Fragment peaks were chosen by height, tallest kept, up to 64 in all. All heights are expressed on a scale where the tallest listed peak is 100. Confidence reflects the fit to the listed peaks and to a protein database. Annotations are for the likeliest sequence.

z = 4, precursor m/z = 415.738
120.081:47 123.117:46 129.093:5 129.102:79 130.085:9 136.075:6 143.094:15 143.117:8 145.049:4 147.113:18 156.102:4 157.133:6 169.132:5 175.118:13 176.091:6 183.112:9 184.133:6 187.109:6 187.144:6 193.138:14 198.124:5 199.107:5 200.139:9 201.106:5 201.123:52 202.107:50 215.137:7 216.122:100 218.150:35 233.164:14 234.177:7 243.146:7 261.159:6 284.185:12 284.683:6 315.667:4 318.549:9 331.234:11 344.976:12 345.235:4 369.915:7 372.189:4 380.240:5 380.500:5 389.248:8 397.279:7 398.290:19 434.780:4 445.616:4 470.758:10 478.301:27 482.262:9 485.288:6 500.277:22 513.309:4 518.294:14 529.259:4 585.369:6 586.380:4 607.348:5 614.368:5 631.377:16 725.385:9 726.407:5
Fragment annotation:
147.113	y1
218.150	y2
331.234	y3
478.301	y4
607.348	y5
726.407	b7
470.758	b9++
129.102	y1-H2O
130.085	y1-NH3
200.139	y2-H2O
201.123	y2-NH3
198.124	b2-H2O
199.107	b2-NH3
518.294	b10-H2O++
120.081	immonium F
Possible identities: {"KSPVAKDVDLEFLAK": 0.99}
Mods: none; Matched intensity: 37%; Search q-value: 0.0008; Protein: Transitional endoplasmic reticulum ATPase (Vcp, Q01853); Location: 663-677; Species: Mus musculus

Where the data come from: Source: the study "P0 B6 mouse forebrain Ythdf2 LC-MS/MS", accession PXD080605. Derived from Mus musculus. Recorded for this sample: strain: C57BL/6; material: forebrain; time: postnatal day 0; genotype: Mettl14 conditional knockout (Nestin-Cre); treatment: Ythdf2 antibody pull-down; extract: co-immunoprecipitation, in-gel digest. Proteins were subjected to digestion with trypsin. Instrument: Q Exactive Plus, HCD.